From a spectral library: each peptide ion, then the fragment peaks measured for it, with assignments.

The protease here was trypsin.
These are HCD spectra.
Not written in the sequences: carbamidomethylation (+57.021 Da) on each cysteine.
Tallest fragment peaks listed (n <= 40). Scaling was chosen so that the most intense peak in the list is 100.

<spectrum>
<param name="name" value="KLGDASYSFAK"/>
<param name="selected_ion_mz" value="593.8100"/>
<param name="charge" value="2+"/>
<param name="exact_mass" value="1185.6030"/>
<ms2>
<peak mz="120.0813" rel_int="11" label="imm. F"/>
<peak mz="127.1807" rel_int="1"/>
<peak mz="127.1900" rel_int="2"/>
<peak mz="129.1023" rel_int="100" label="y1-H2O"/>
<peak mz="130.0860" rel_int="9" label="y1-NH3"/>
<peak mz="136.0750" rel_int="2" label="imm. Y"/>
<peak mz="147.1127" rel_int="18" label="y1"/>
<peak mz="187.1442" rel_int="5"/>
<peak mz="197.1657" rel_int="11"/>
<peak mz="200.1396" rel_int="2" label="y2-H2O"/>
<peak mz="218.1502" rel_int="11" label="y2"/>
<peak mz="224.1747" rel_int="3" label="b2-H2O"/>
<peak mz="225.1586" rel_int="3" label="b2-NH3"/>
<peak mz="242.1861" rel_int="6" label="b2"/>
<peak mz="303.3792" rel_int="7"/>
<peak mz="303.4232" rel_int="10"/>
<peak mz="365.2185" rel_int="8" label="y3"/>
<peak mz="397.2099" rel_int="2" label="b4-NH3"/>
<peak mz="414.2325" rel_int="5" label="b4"/>
<peak mz="452.2541" rel_int="10" label="y4"/>
<peak mz="584.8062" rel_int="3" label="prec-H2O²⁺"/>
<peak mz="585.2978" rel_int="7" label="prec-NH3²⁺"/>
<peak mz="615.3156" rel_int="3" label="y5"/>
<peak mz="702.3506" rel_int="9" label="y6"/>
<peak mz="735.3641" rel_int="3" label="b7"/>
<peak mz="773.3834" rel_int="17" label="y7"/>
<peak mz="781.3196" rel_int="2"/>
<peak mz="804.3854" rel_int="6" label="b8-H2O"/>
<peak mz="822.3932" rel_int="7" label="b8"/>
<peak mz="888.4091" rel_int="5" label="y8"/>
<peak mz="945.4326" rel_int="71" label="y9"/>
<peak mz="969.4695" rel_int="7" label="b9"/>
<peak mz="1040.5100" rel_int="9" label="b10"/>
<peak mz="1058.5148" rel_int="39" label="y10"/>
</ms2>
</spectrum>
Certainty: 0.99

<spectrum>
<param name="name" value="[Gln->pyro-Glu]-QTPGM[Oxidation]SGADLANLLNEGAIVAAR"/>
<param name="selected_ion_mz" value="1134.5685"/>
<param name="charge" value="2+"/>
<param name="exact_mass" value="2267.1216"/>
<ms2>
<peak mz="175.1187" rel_int="40" label="y1"/>
<peak mz="246.1562" rel_int="38" label="y2"/>
<peak mz="302.1150" rel_int="26" label="PGM[Oxidation] internal"/>
<peak mz="317.1929" rel_int="100" label="y3"/>
<peak mz="367.1605" rel_int="17" label="b4"/>
<peak mz="389.1474" rel_int="16" label="PGM[Oxidation]S internal"/>
<peak mz="416.2609" rel_int="67" label="y4"/>
<peak mz="496.1853" rel_int="33" label="b5-H2O"/>
<peak mz="514.1955" rel_int="15" label="b5"/>
<peak mz="517.2048" rel_int="13" label="PGM[Oxidation]SGA internal"/>
<peak mz="529.3461" rel_int="29" label="y5"/>
<peak mz="551.2800" rel_int="12"/>
<peak mz="632.2327" rel_int="67"/>
<peak mz="640.2393" rel_int="21" label="b7-H2O"/>
<peak mz="657.4047" rel_int="54" label="y7"/>
<peak mz="729.2836" rel_int="14" label="b8"/>
<peak mz="745.3169" rel_int="26"/>
<peak mz="747.4000" rel_int="15"/>
<peak mz="786.4532" rel_int="28" label="y8"/>
<peak mz="816.3608" rel_int="20"/>
<peak mz="826.3019" rel_int="29" label="b9-H2O"/>
<peak mz="844.3110" rel_int="17" label="b9"/>
<peak mz="900.4880" rel_int="85" label="y9"/>
<peak mz="939.3854" rel_int="13" label="b10-H2O"/>
<peak mz="996.5379" rel_int="21" label="y10-NH3"/>
<peak mz="997.0243" rel_int="18"/>
<peak mz="1013.5746" rel_int="79" label="y10"/>
<peak mz="1020.0094" rel_int="13" label="y21-NH3²⁺"/>
<peak mz="1028.5321" rel_int="44" label="y21²⁺"/>
<peak mz="1029.5082" rel_int="13"/>
<peak mz="1126.6642" rel_int="43" label="y11"/>
<peak mz="1240.6984" rel_int="94" label="y12"/>
<peak mz="1255.5690" rel_int="38" label="b13"/>
<peak mz="1311.7361" rel_int="90" label="y13"/>
<peak mz="1424.8256" rel_int="35" label="y14"/>
<peak mz="1425.8080" rel_int="23"/>
<peak mz="1539.8527" rel_int="34" label="y15"/>
<peak mz="1610.8730" rel_int="12" label="y16"/>
<peak mz="1667.8998" rel_int="16" label="y17"/>
<peak mz="1754.9260" rel_int="20" label="y18"/>
</ms2>
</spectrum>
Certainty: 0.99

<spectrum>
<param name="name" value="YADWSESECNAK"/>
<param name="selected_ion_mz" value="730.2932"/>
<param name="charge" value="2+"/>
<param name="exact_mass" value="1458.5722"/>
<ms2>
<peak mz="129.1020" rel_int="12" label="y1-H2O"/>
<peak mz="130.0650" rel_int="6"/>
<peak mz="130.0860" rel_int="5" label="y1-NH3"/>
<peak mz="136.0755" rel_int="82" label="imm. Y"/>
<peak mz="147.1124" rel_int="12" label="y1"/>
<peak mz="159.0761" rel_int="5" label="AD-CO internal"/>
<peak mz="159.0911" rel_int="28" label="imm. W"/>
<peak mz="175.1186" rel_int="7"/>
<peak mz="187.0703" rel_int="10" label="AD internal"/>
<peak mz="207.1124" rel_int="58" label="a2"/>
<peak mz="218.1492" rel_int="5" label="y2"/>
<peak mz="235.1072" rel_int="34" label="b2"/>
<peak mz="274.1180" rel_int="20" label="WS internal"/>
<peak mz="284.1016" rel_int="5"/>
<peak mz="302.1124" rel_int="12" label="DW internal"/>
<peak mz="332.1924" rel_int="8" label="y3"/>
<peak mz="350.1337" rel_int="49" label="b3"/>
<peak mz="492.2231" rel_int="20" label="y4"/>
<peak mz="508.2172" rel_int="12" label="a4"/>
<peak mz="536.2117" rel_int="5" label="b4"/>
<peak mz="621.2637" rel_int="11" label="y5"/>
<peak mz="643.3423" rel_int="6"/>
<peak mz="666.3224" rel_int="7"/>
<peak mz="699.2255" rel_int="6"/>
<peak mz="708.2962" rel_int="36" label="y6"/>
<peak mz="762.3812" rel_int="18"/>
<peak mz="779.4519" rel_int="7"/>
<peak mz="787.4089" rel_int="7"/>
<peak mz="819.3308" rel_int="6" label="y7-H2O"/>
<peak mz="837.3384" rel_int="31" label="y7"/>
<peak mz="866.4753" rel_int="12"/>
<peak mz="874.4411" rel_int="12"/>
<peak mz="901.9564" rel_int="5"/>
<peak mz="906.3600" rel_int="6" label="y8-H2O"/>
<peak mz="924.3710" rel_int="100" label="y8"/>
<peak mz="956.4616" rel_int="6"/>
<peak mz="1110.4465" rel_int="29" label="y9"/>
<peak mz="1207.4597" rel_int="5" label="y10-H2O"/>
<peak mz="1225.4767" rel_int="44" label="y10"/>
<peak mz="1296.5149" rel_int="12" label="y11"/>
</ms2>
</spectrum>
Certainty: 0.99

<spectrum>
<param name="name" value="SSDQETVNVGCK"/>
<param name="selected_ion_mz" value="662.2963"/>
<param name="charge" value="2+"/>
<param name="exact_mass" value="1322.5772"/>
<ms2>
<peak mz="122.0814" rel_int="9"/>
<peak mz="129.0658" rel_int="9"/>
<peak mz="129.1024" rel_int="24" label="y1-H2O"/>
<peak mz="130.0862" rel_int="10" label="y1-NH3"/>
<peak mz="133.0607" rel_int="12"/>
<peak mz="147.0767" rel_int="22" label="a2"/>
<peak mz="147.1129" rel_int="25" label="y1"/>
<peak mz="157.0611" rel_int="10" label="b2-H2O"/>
<peak mz="175.0714" rel_int="23" label="b2"/>
<peak mz="230.1503" rel_int="10"/>
<peak mz="244.0930" rel_int="30" label="DQ internal"/>
<peak mz="244.1279" rel_int="11"/>
<peak mz="256.1656" rel_int="14"/>
<peak mz="272.0875" rel_int="22" label="b3-H2O"/>
<peak mz="290.0986" rel_int="10" label="b3"/>
<peak mz="294.1479" rel_int="24"/>
<peak mz="307.1414" rel_int="14" label="y2"/>
<peak mz="364.1649" rel_int="67" label="y3"/>
<peak mz="373.1359" rel_int="9" label="DQE internal"/>
<peak mz="418.1562" rel_int="9" label="b4"/>
<peak mz="463.2345" rel_int="33" label="y4"/>
<peak mz="478.2695" rel_int="10"/>
<peak mz="508.7469" rel_int="15" label="y9-H2O²⁺"/>
<peak mz="514.2004" rel_int="12"/>
<peak mz="530.7339" rel_int="15"/>
<peak mz="547.2010" rel_int="11" label="b5"/>
<peak mz="557.7456" rel_int="9"/>
<peak mz="560.2470" rel_int="12" label="y5-NH3"/>
<peak mz="562.7314" rel_int="60"/>
<peak mz="577.2772" rel_int="66" label="y5"/>
<peak mz="598.3919" rel_int="100"/>
<peak mz="653.3070" rel_int="9"/>
<peak mz="676.3471" rel_int="38" label="y6"/>
<peak mz="777.3923" rel_int="90" label="y7"/>
<peak mz="888.4194" rel_int="16" label="y8-H2O"/>
<peak mz="906.4355" rel_int="67" label="y8"/>
<peak mz="1017.4728" rel_int="18" label="y9-NH3"/>
<peak mz="1027.4110" rel_int="13"/>
<peak mz="1034.5026" rel_int="13" label="y9"/>
<peak mz="1149.5229" rel_int="15" label="y10"/>
</ms2>
</spectrum>
Certainty: 0.99

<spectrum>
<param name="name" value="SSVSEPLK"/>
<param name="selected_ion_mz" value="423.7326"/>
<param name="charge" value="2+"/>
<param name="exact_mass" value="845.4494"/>
<ms2>
<peak mz="120.0807" rel_int="9"/>
<peak mz="126.9223" rel_int="4"/>
<peak mz="129.0663" rel_int="19"/>
<peak mz="129.1025" rel_int="36" label="y1-H2O"/>
<peak mz="130.0863" rel_int="14" label="y1-NH3"/>
<peak mz="136.0763" rel_int="17"/>
<peak mz="147.0766" rel_int="52" label="a2"/>
<peak mz="147.1129" rel_int="31" label="y1"/>
<peak mz="159.1130" rel_int="19" label="SV-CO internal"/>
<peak mz="173.1285" rel_int="37"/>
<peak mz="175.0712" rel_int="36" label="b2"/>
<peak mz="175.1192" rel_int="9"/>
<peak mz="183.1140" rel_int="5"/>
<peak mz="183.1494" rel_int="8" label="PL-CO internal"/>
<peak mz="187.1077" rel_int="9" label="SV internal"/>
<peak mz="199.1815" rel_int="17"/>
<peak mz="201.1238" rel_int="13"/>
<peak mz="211.1447" rel_int="9" label="PL internal"/>
<peak mz="226.1194" rel_int="8"/>
<peak mz="228.1361" rel_int="5"/>
<peak mz="256.1292" rel_int="16" label="b3-H2O"/>
<peak mz="262.0854" rel_int="4"/>
<peak mz="303.4311" rel_int="5"/>
<peak mz="357.2500" rel_int="75" label="y3"/>
<peak mz="361.1537" rel_int="5"/>
<peak mz="372.2265" rel_int="19"/>
<peak mz="414.7235" rel_int="5" label="prec-H2O²⁺"/>
<peak mz="468.2829" rel_int="9" label="y4-H2O"/>
<peak mz="486.2942" rel_int="6" label="y4"/>
<peak mz="492.2403" rel_int="5"/>
<peak mz="573.3246" rel_int="100" label="y5"/>
<peak mz="604.3304" rel_int="4"/>
<peak mz="621.2832" rel_int="27"/>
<peak mz="633.3251" rel_int="6"/>
<peak mz="646.3557" rel_int="25"/>
<peak mz="647.3474" rel_int="4"/>
<peak mz="672.3925" rel_int="75" label="y6"/>
<peak mz="734.3685" rel_int="15"/>
<peak mz="759.4201" rel_int="19" label="y7"/>
<peak mz="769.4052" rel_int="9"/>
</ms2>
</spectrum>
Certainty: 0.99

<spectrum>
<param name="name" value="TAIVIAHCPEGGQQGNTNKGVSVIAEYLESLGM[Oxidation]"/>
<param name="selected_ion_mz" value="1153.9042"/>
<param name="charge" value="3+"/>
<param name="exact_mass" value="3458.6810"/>
<ms2>
<peak mz="136.0756" rel_int="41" label="imm. Y"/>
<peak mz="159.0764" rel_int="29" label="y2-CH4SO"/>
<peak mz="166.0532" rel_int="42" label="y1"/>
<peak mz="201.0865" rel_int="10" label="AE internal"/>
<peak mz="223.0745" rel_int="100" label="y2"/>
<peak mz="277.1549" rel_int="8" label="YL internal"/>
<peak mz="286.1761" rel_int="16" label="b3"/>
<peak mz="312.1554" rel_int="14"/>
<peak mz="336.1586" rel_int="28" label="y3"/>
<peak mz="364.1487" rel_int="8" label="AEY internal"/>
<peak mz="385.2446" rel_int="12" label="b4"/>
<peak mz="423.1903" rel_int="30" label="y4"/>
<peak mz="552.2321" rel_int="13" label="y5"/>
<peak mz="665.3164" rel_int="12" label="y6"/>
<peak mz="706.4286" rel_int="10" label="b7"/>
<peak mz="767.7208" rel_int="14"/>
<peak mz="828.3755" rel_int="9" label="y7"/>
<peak mz="866.4556" rel_int="22" label="b8"/>
<peak mz="1067.0298" rel_int="25" label="b21²⁺"/>
<peak mz="1092.5480" rel_int="19" label="b10"/>
<peak mz="1101.5398" rel_int="10" label="b22-H2O²⁺"/>
<peak mz="1110.5509" rel_int="10" label="b22²⁺"/>
<peak mz="1151.5709" rel_int="13" label="b23-NH3²⁺"/>
<peak mz="1160.0862" rel_int="41" label="b23²⁺"/>
<peak mz="1161.0631" rel_int="15"/>
<peak mz="1207.6156" rel_int="9" label="b24-H2O²⁺"/>
<peak mz="1216.6276" rel_int="24" label="b24²⁺"/>
<peak mz="1252.1439" rel_int="10" label="b25²⁺"/>
<peak mz="1308.1560" rel_int="8" label="b26-NH3²⁺"/>
<peak mz="1316.6523" rel_int="47" label="b26²⁺"/>
<peak mz="1334.6549" rel_int="17" label="b13"/>
<peak mz="1398.2142" rel_int="19" label="b27²⁺"/>
<peak mz="1398.6957" rel_int="25"/>
<peak mz="1399.1538" rel_int="13"/>
<peak mz="1462.7102" rel_int="18" label="b14"/>
<peak mz="1519.7377" rel_int="21" label="b15"/>
<peak mz="1553.7543" rel_int="10" label="b30-H2O²⁺"/>
<peak mz="1633.7762" rel_int="8" label="b16"/>
<peak mz="1734.8500" rel_int="8" label="b17"/>
<peak mz="1848.8589" rel_int="9" label="b18"/>
</ms2>
</spectrum>
Certainty: 0.99